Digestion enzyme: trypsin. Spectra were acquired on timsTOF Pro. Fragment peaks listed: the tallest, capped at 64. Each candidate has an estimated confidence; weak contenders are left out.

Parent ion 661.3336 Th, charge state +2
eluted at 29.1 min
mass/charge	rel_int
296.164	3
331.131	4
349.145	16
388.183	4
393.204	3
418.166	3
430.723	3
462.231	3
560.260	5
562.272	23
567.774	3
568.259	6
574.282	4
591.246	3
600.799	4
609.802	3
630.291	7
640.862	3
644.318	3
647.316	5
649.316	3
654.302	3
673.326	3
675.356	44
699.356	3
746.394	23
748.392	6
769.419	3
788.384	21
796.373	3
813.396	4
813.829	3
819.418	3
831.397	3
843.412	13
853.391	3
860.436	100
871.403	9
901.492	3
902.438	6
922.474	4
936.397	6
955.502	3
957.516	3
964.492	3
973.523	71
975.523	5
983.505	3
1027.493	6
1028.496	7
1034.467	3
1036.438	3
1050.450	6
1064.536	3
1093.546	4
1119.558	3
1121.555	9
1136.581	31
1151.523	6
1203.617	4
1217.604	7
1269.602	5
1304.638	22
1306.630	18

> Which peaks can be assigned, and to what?
562.272 is y4 | 675.356 is y5 | 746.394 is y6 | 860.436 is y7 | 430.723 is y7++ | 973.523 is y8 | 1136.581 is y9 | 349.145 is b3 | 462.231 is b4 | 647.316 is b6 | 1034.467 is b9 | 843.412 is y7-NH3 | 1119.558 is y9-NH3 | 630.291 is b6-NH3

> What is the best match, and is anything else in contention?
{"NAYLNAINC[Carbamidomethyl]LR": 0.99}

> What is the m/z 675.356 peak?
m/z 675.356 represents y5, namely the last 5 residues (INCLR), charge 1+.

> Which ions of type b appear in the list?
b3, b4, b6 and b9.

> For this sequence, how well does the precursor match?
Theoretical m/z = 661.3377, thus error = -6.2 ppm.

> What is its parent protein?
Tyrosinase copper-binding domain-containing protein (PDIGIT_LOCUS2998, A0A9W4U7S0), residues 117 to 127.